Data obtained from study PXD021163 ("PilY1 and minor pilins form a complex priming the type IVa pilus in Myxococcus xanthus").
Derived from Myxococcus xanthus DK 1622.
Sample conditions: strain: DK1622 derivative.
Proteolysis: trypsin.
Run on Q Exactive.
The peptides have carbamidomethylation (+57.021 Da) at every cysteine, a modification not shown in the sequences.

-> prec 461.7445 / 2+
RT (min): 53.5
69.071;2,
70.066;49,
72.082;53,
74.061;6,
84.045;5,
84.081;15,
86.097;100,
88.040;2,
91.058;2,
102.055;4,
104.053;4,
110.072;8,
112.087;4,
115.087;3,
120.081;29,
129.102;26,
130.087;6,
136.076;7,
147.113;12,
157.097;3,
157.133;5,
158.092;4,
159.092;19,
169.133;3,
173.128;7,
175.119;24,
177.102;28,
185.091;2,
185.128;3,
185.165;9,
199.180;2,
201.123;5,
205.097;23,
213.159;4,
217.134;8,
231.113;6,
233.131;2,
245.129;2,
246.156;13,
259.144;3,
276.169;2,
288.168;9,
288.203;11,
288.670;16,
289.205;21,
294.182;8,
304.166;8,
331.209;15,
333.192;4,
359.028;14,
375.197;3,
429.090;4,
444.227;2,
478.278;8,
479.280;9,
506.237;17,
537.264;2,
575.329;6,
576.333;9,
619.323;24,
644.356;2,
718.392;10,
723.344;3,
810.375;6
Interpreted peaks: 72.082: V immonium, 84.045: E-H2O immonium, 86.097: L/I immonium, 102.055: E immonium, 104.053: M immonium, 112.087: R-NH3 immonium, 120.081: F immonium, 158.092: y(1)-NH3, 175.119: y(1), 177.102: a(2), 185.165: internal VL-CO, 205.097: b(2), 213.159: internal VL, 245.129: internal LM, 246.156: y(2), 276.169: a(3), 304.166: b(3), 375.197: y(3), 506.237: y(4), 619.323: y(5), 718.392: y(6)
Candidate: GFVLMEAR
Posterior probability: 0.99
Mods: none; Formula: C41H67N11O11S; Calculated monoisotopic mass: 921.4742 Da; Precursor mass error: +0.2 ppm; Intensity explained: 51%; Order taken from the database: G1-F2